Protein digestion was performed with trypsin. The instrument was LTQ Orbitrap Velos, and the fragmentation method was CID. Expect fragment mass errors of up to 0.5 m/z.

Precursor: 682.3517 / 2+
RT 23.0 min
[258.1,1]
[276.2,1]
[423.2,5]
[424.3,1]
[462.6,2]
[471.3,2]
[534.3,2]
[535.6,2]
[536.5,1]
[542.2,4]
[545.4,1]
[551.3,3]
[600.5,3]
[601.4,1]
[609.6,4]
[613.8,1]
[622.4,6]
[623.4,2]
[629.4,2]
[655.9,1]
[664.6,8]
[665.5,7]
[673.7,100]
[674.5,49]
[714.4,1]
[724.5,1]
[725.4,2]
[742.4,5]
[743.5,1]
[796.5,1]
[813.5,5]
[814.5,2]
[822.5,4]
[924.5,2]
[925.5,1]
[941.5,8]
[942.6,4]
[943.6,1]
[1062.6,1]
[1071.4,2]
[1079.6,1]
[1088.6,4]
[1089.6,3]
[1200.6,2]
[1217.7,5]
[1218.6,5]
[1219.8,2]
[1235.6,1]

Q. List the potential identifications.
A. QRQESIAQFEK (almost certain)

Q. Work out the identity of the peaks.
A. 673.7 is p-H2O++; 941.5 is b_8; 622.4 is y_5; 813.5 is b_7; 742.4 is b_6; 423.2 is y_3; 1088.6 is b_9; 542.2 is b_4; 942.6 is b_8 M+1; 822.5 is y_7; 1089.6 is b_9 M+1; 551.3 is y_4; 924.5 is b_8-NH3; 814.5 is b_7 M+1; 1200.6 is b_10-NH3; 629.4 is b_5; 623.4 is y_5 M+1; 276.2 is y_2; 925.5 is b_8-NH3 M+1; 743.5 is b_6 M+1; 424.3 is y_3 M+1

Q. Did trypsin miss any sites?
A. 1, on the C-terminal side of R2.

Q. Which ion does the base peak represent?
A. The peak at m/z 673.7 is p-H2O++: the whole peptide after loss of water.

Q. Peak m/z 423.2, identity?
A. m/z 423.2 is assigned as y_3, that is, the last 3 residues (FEK), charge 1+.